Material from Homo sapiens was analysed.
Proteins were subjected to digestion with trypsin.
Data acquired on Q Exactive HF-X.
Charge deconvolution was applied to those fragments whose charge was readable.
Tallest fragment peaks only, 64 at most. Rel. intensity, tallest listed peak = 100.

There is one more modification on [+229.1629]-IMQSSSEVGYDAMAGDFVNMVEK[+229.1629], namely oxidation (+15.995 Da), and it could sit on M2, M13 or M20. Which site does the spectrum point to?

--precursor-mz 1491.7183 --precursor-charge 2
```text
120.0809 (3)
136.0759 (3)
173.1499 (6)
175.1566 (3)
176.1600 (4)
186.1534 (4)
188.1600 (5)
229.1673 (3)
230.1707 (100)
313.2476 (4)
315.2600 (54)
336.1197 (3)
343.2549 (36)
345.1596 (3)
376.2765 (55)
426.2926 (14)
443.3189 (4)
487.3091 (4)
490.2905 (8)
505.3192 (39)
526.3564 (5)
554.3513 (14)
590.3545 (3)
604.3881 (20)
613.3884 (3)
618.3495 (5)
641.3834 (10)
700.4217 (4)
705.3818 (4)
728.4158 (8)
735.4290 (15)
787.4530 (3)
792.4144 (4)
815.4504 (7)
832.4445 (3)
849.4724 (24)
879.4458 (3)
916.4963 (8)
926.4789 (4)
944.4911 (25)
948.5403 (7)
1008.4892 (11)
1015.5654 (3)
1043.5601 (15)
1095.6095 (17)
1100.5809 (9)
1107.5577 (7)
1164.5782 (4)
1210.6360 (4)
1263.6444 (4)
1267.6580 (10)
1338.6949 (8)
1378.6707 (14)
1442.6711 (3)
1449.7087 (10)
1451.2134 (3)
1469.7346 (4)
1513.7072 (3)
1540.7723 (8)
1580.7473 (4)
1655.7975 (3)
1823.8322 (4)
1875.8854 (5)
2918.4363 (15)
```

site: M2 | peptide: [+229.1629]-IM[+15.9949]QSSSEVGYDAMAGDFVNMVEK[+229.1629]. For b2 at 490.2905, b7 at 1008.4892 and y12 at 1540.7723, M2 gives a match and placement on M13 gives none. The assignment to M2 agrees with y4 at 735.4290, y5 at 849.4724 and y7 at 1095.6095, while the assignment to M20 does not.

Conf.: 0.99
Peak identities: imm. F (120.0809); imm. Y (136.0759); whole tag (230.1707); a1 (315.2600); internal GYD (336.1197); b1 (343.2549); internal VNM (345.1596); y1 (376.2765); b2-CH4SO (426.2926); y2-H2O (487.3091); b2 (490.2905); y2 (505.3192); b3-CH4SO (554.3513); a3 (590.3545); y3 (604.3881); b3 (618.3495); b4-CH4SO (641.3834); b4 (705.3818); b5-CH4SO (728.4158); y4 (735.4290); b5 (792.4144); b6-CH4SO (815.4504); y5-NH3 (832.4445); y5 (849.4724); b6 (879.4458); b7-CH4SO (944.4911); y6 (948.5403); b7 (1008.4892); b8-CH4SO (1043.5601); y7 (1095.6095); b9-CH4SO (1100.5809); b8 (1107.5577); b9 (1164.5782); y8 (1210.6360); b10-CH4SO (1263.6444); y9 (1267.6580); y10 (1338.6949); b11-CH4SO (1378.6707); b11 (1442.6711); b12-CH4SO (1449.7087); y11 (1469.7346); b12 (1513.7072); y12 (1540.7723); b13-CH4SO (1580.7473); y13 (1655.7975); b16-CH4SO (1823.8322); y15 (1875.8854)